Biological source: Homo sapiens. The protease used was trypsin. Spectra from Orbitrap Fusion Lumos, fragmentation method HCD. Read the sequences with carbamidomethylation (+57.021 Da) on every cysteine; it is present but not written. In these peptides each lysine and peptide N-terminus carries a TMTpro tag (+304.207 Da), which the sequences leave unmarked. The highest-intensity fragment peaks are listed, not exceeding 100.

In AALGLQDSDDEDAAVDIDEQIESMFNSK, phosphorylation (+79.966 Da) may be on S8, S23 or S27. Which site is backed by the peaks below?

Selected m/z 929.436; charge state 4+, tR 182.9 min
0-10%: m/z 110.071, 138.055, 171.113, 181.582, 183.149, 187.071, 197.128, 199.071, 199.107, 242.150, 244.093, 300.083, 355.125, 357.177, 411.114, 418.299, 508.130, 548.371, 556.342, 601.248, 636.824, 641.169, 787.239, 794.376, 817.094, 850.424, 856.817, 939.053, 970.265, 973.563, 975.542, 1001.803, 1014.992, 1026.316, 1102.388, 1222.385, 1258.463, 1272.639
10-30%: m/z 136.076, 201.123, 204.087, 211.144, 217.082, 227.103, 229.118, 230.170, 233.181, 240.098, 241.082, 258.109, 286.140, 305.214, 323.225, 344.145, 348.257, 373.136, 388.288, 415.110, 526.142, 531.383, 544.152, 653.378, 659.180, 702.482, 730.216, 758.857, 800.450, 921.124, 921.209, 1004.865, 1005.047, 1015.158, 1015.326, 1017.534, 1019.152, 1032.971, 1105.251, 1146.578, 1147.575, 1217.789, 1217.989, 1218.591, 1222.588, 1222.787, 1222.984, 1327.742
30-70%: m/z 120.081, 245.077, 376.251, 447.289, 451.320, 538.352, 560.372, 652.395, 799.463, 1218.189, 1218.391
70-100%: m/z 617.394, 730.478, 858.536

With the modification at S8, the peptide reads AALGLQDS[+79.9663]DDEDAAVDIDEQIESMFNSK. There is a fit between y6 at 1017.534 and y7 at 1146.578 and S8, and none between y6 at 1017.534 and y7 at 1146.578 and S23. S8, not S27, is consistent with y2 at 538.352, y3 at 652.395 and y4 at 799.463.

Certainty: 0.99
Peak assignments: 120.081 (Imm-F), 242.150 (internal ALG), 258.109 (internal DAA), 286.140 (internal AVD), 305.214 (whole tag), 344.145 (internal DID), 348.257 (a1), 355.125 (internal DEQ-H2O), 357.177 (internal LQD), 373.136 (internal DEQ), 376.251 (b1), 447.289 (b2), 451.320 (y1), 538.352 (y2), 560.372 (b3), 617.394 (b4), 652.395 (y3), 702.482 (a5), 730.478 (b5), 799.463 (y4), 858.536 (b6), 973.563 (b7), 1017.534 (y6), 1146.578 (y7), 1147.575 (y7 13C), 1272.639 (b10-H3PO4)